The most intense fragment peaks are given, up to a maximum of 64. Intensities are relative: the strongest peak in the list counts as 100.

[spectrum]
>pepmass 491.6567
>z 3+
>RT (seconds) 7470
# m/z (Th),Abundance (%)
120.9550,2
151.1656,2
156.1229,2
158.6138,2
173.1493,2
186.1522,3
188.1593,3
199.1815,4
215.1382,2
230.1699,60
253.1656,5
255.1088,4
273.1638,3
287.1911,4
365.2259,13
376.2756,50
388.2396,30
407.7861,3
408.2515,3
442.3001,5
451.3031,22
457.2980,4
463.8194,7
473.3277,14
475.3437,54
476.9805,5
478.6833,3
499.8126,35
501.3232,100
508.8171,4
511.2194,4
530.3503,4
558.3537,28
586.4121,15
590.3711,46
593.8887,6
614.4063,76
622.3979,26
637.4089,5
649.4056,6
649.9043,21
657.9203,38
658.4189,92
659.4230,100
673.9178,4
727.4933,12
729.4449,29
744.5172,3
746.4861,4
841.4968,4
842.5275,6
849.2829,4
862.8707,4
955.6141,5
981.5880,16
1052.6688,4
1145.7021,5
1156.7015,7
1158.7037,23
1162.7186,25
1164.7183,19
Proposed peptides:
- (tmt)-GTLIIRDVK(tmt), 99%
Modified residues: a TMT 6/10/11-plex tag on the N-terminus and a TMT 6/10/11-plex tag on K9; Formula: C61[13C]8H123N15[15N]2O17; Intensity explained: 53%; Protein match: Basement membrane-specific heparan sulfate proteoglycan core protein (HSPG2, P98160); Residues: 462-470; Neutral mass: 1471.948 Da; Residues the ladder does not order: none
Peak assignments: 376.2756 (y1), 475.3437 (y2), 590.3711 (y3), 593.8887 (y8^2+), 287.1911 (b1), 388.2396 (b2), 501.3232 (b3), 614.4063 (b4), 727.4933 (b5), 442.3001 (b6^2+), 499.8126 (b7^2+), 729.4449 (y4-NH3), 365.2259 (y4-NH3^2+), 842.5275 (y5-NH3), 955.6141 (y6-NH3), 981.5880 (b7-NH3), 473.3277 (a3), 586.4121 (a4), 215.1382 (TL internal), 230.1699 (tag ion)

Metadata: Species sampled: Homo sapiens. Conditions of this sample: material: lung tissue; clinical group: never-smoker lung adenocarcinoma without EGFR or ALK alteration; extract: tryptic peptides, high-pH reversed-phase fraction, global proteome; fraction: 18. The proteins underwent trypsin digestion. The measurements used Q Exactive as the mass spectrometer and HCD for fragmentation.